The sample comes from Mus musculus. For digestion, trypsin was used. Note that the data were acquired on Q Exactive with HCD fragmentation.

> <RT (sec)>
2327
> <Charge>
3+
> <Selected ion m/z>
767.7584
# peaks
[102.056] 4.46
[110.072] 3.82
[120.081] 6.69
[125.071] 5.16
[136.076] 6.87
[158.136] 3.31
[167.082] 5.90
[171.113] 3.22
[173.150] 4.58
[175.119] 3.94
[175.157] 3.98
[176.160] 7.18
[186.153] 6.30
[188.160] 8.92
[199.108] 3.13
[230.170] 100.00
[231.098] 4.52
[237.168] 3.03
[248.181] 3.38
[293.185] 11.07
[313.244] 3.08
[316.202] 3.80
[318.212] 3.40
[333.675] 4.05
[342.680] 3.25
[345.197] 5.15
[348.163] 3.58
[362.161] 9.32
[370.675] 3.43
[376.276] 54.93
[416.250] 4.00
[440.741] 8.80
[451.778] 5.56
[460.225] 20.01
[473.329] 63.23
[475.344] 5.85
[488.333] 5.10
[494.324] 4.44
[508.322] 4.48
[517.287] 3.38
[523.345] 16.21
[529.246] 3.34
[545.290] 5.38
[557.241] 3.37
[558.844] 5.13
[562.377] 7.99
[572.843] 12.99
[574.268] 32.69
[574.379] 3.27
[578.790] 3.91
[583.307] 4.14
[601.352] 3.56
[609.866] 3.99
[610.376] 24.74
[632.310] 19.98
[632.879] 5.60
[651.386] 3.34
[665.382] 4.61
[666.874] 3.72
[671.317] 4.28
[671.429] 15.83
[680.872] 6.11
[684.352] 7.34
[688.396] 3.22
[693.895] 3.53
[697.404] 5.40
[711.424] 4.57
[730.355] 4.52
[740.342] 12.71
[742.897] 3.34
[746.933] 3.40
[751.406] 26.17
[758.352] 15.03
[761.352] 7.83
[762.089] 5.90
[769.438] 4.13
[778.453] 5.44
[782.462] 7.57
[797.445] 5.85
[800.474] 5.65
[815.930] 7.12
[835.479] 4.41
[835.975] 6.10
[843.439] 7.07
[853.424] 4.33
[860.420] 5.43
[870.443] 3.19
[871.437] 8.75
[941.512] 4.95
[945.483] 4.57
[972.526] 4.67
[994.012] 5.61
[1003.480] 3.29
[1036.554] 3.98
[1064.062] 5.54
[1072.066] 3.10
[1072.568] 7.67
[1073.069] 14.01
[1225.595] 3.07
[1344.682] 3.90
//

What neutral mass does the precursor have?
2300.253 Da [(m/z − 1.00728) × 3].

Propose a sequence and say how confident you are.
#1 (+229.16)-WEK(+229.16)LEGQGDEPTPK(+229.16): high

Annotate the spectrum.
y(1) = 376.28, y(2) = 473.33, y(2)^2+ = 237.17, y(3) = 574.38, y(4) = 671.43, y(5) = 800.47, y(7) = 972.53, b(1) = 416.25, b(2) = 545.29, b(3)^2+ = 451.78, b(4)^2+ = 508.32, b(5)^2+ = 572.84, b(6)^2+ = 601.35, b(7)^2+ = 665.38, b(8)^2+ = 693.90, b(9)^2+ = 751.41, b(10)^2+ = 815.93, y(5)-H2O = 782.46, b(9)-NH3^2+ = 742.90, p-NH3^3+ = 762.09, E immonium = 102.06, intact tag = 230.17

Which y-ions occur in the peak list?
y1, y2, y3, y4, y5 and y7.

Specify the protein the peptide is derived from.
Protein SGT1 homolog (Sugt1, Q9CX34), residues 225 to 238.